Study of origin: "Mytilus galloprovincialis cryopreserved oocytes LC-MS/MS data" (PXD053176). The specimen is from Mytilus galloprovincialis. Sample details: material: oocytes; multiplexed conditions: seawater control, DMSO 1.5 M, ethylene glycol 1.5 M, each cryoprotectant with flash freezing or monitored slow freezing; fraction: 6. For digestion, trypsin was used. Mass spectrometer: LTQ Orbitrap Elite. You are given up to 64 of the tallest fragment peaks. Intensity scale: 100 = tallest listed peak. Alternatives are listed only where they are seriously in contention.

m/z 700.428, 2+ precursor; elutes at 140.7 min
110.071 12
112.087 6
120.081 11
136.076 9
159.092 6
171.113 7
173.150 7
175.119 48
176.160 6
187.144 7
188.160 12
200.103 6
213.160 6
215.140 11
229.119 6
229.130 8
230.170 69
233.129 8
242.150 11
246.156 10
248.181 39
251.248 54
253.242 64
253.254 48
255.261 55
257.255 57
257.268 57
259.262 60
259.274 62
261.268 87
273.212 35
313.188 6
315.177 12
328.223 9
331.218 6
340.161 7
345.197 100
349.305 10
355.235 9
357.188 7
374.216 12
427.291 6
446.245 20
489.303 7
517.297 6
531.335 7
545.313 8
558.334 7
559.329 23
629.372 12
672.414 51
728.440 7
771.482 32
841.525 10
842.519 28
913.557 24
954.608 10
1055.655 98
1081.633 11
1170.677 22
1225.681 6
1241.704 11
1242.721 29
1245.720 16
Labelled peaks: y1+ at 175.119, y2+ at 246.156, y3+ at 374.216, y5+ at 558.334, y6+ at 629.372, y7+ at 728.440, y8+ at 841.525, y9+ at 954.608, y10+ at 1055.655, b1+ at 345.197, b2+ at 446.245, b3+ at 559.329, b4+ at 672.414, b5+ at 771.482, b6+ at 842.519, b7+ at 913.557, y2-NH3+ at 229.130, y3-NH3+ at 357.188, a3+ at 531.335, VAA internal at 242.150, ALQ internal at 313.188, TLL internal at 328.223, LVAA internal at 355.235, TLLV internal at 427.291, imm R-NH3 at 112.087, tag ion at 230.170
Peptide call: [+229.1629]-N[+0.9840]TLLVAALQAR (confidence 99%)
PTMs: a TMT 6/10/11-plex tag on the N-terminus and deamidation on N1 | Monoisotopic mass: 1398.8398 Da | Explained intensity: 42% | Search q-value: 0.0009 | Residues the ladder does not order: none